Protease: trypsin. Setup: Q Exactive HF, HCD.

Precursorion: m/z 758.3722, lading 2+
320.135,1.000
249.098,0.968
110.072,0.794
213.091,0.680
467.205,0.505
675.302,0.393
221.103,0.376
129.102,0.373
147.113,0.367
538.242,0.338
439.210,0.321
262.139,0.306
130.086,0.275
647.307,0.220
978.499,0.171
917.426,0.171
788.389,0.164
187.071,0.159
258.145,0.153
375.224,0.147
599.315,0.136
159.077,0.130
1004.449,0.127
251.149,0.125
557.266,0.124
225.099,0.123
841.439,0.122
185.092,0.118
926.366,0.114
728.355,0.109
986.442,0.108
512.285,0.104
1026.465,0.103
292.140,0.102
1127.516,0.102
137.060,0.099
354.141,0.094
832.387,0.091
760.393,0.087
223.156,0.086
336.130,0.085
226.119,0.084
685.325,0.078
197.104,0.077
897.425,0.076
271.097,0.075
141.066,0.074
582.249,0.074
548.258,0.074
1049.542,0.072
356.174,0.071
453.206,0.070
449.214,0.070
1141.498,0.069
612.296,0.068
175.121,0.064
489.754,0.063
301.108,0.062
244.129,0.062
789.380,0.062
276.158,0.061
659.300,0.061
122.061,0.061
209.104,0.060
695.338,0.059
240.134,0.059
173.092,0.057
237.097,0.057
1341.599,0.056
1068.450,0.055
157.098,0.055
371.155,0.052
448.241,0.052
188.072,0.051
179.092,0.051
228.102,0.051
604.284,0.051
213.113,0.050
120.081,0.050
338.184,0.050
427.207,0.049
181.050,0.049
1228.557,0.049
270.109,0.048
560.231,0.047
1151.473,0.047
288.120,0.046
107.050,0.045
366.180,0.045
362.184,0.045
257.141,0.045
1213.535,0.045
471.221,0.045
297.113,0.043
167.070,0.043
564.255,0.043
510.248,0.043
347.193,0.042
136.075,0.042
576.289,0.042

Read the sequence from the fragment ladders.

In neutral form, the 2+ precursor at m/z 758.3722 has a mass of 1514.730 Da.

y series, read from the C-terminus, starting from water plus a proton (19.018):
y1 147.113: +128.095 = K
y2 262.139: +115.026 = D
y3 375.224: +113.085 = L/I
y4 512.285: +137.061 = H
y5 599.315: +87.030 = S
y6 728.355: +129.040 = E
y7 841.439: +113.084 = L/I
y8 978.499: +137.060 = H
y9 1049.542: +71.043 = A
Between the last y ion and the whole peptide (MH+): 466.20 = residues left unassigned

b ions: N-terminus first, starting mass one proton (1.007):
b2 249.098: +248.091 = a mass that would fit M(+15.99) + T
b3 320.135: +71.037 = A
b4 467.205: +147.070 = F
b5 538.242: +71.037 = A
b6 675.302: +137.060 = H
b7 788.389: +113.087 = L/I
b8 917.426: +129.037 = E
b9 1004.449: +87.023 = S
b10 1141.498: +137.049 = H
Spacing between the final b ion and MH+ minus water: 356.23 = residues left unassigned

What the steps support is (248.091 Da)AFAHLESHLDK; they leave the rest open. Any L could be I.

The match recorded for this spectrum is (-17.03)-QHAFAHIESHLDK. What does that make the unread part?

- (-17.03)-QH: calculated 248.091, observed 248.091
Its calculated mass is 1514.727 Da, and the precursor gives 1514.730.

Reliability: confident, 99%
Fragment assignments: {"y(1)": 147.113, "y(2)": 262.139, "y(3)": 375.224, "y(4)": 512.285, "y(5)": 599.315, "y(6)": 728.355, "y(7)": 841.439, "y(8)": 978.499, "y(8) 2+": 489.754, "y(9)": 1049.542, "b(2)": 249.098, "b(3)": 320.135, "b(4)": 467.205, "b(5)": 538.242, "b(6)": 675.302, "b(7)": 788.389, "b(8)": 917.426, "b(9)": 1004.449, "b(10)": 1141.498, "b(12) 2+": 685.325, "y(1)-H2O": 129.102, "y(1)-NH3": 130.086, "y(2)-H2O": 244.129, "y(6)-NH3 2+": 356.174, "b(9)-H2O": 986.442, "a(2)": 221.103, "a(3)": 292.140, "a(4)": 439.210, "a(5)": 510.248, "a(6)": 647.307, "a(7)": 760.393, "internal-SH-CO": 197.104, "internal-HA": 209.104, "internal-HI-CO": 223.156, "internal-SH": 225.099, "internal-HI": 251.149, "internal-ESH-H2O": 336.130, "internal-SHL": 338.184, "internal-ESH": 354.141, "internal-HLD": 366.180, "internal-HAFA": 427.207, "internal-SHLD": 453.206, "immonium H": 110.072, "immonium F": 120.081}